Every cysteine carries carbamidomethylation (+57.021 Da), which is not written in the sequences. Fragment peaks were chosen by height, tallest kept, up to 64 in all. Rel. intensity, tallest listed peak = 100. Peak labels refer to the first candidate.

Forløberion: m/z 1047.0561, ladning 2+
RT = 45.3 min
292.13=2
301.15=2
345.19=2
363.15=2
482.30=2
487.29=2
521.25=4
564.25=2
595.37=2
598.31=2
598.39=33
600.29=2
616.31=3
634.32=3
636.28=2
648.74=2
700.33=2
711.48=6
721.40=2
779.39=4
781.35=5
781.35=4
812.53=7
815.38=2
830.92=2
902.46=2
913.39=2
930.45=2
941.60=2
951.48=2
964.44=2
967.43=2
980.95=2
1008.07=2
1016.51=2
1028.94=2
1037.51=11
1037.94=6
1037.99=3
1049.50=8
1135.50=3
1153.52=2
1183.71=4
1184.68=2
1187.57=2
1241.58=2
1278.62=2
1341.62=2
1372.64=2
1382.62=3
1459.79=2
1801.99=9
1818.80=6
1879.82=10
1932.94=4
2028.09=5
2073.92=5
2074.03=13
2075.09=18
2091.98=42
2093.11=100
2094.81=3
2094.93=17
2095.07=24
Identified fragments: {"598.39": "y6", "711.48": "y7", "812.53": "y8", "1183.71": "y12", "1459.79": "y14", "1801.99": "y17", "292.13": "b2", "634.32": "b5", "781.35": "b6", "967.43": "b8", "1153.52": "b10", "1382.62": "b12", "721.40": "y14-H2O(2+)", "616.31": "b5-H2O", "1135.50": "b10-H2O", "2093.11": "precursor"}
ID: YQQTLM(+15.99)EGSVQTLPIIGAK
Match probability: 0.99
Modifications: oxidation on M6; Formula: C92H153N23O30S; Monoisotopic mass: 2092.0874 Da; Intensity explained: 43%; Measured neutral mass: 2092.098 Da; Residues whose order the peaks leave open: Y1-Q2, Q3-L5, S9-V10, P14-K19

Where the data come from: Origin (species): Chryseobacterium nematophagum. The sample: material: culture supernatant (secreted proteins); time: overnight culture; extract: TCA precipitation. Digestion enzyme: trypsin. Spectrometer: timsTOF HT.